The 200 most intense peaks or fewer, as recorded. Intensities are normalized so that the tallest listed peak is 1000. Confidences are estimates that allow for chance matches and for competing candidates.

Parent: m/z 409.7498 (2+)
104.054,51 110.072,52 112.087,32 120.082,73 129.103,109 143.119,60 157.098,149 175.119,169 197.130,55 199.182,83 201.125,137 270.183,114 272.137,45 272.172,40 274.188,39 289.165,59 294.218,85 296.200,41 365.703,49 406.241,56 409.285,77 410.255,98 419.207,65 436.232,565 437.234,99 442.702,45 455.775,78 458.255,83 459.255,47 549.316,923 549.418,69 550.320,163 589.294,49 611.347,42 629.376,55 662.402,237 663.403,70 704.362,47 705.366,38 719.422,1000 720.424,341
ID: VAVIFGGR (99%)
Modified residues: none | Mass error: +4.9 ppm | Explained intensity: 65% | Cleavages seen: 5 of 7 | Neutral mass: 817.485 Da | Residues whose order the peaks leave open: A2-V3
What each peak is:
| m/z | ion |
|---|---|
| 112.087 | Imm-R-NH3 |
| 120.082 | Imm-F |
| 143.119 | a2 |
| 175.119 | y1 |
| 270.183 | b3 |
| 272.137 | y3-NH3 |
| 289.165 | y3 |
| 419.207 | y4-NH3 |
| 436.232 | y4 |
| 437.234 | y4 13C |
| 549.316 | y5 |
| 550.320 | y5 13C |
| 719.422 | y7 |
| 720.424 | y7 13C |

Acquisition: The sample is from Desulfofundulus sp. TPOSR. Experimental condition: strain: TPOSR (DSM 110707); genome: GCF_011393055.1; material: cells; treatment: lactate (20 mM) as electron donor; time: mid-exponential phase. Digestion enzyme: trypsin. Data were collected with HCD fragmentation on Orbitrap Exploris 480.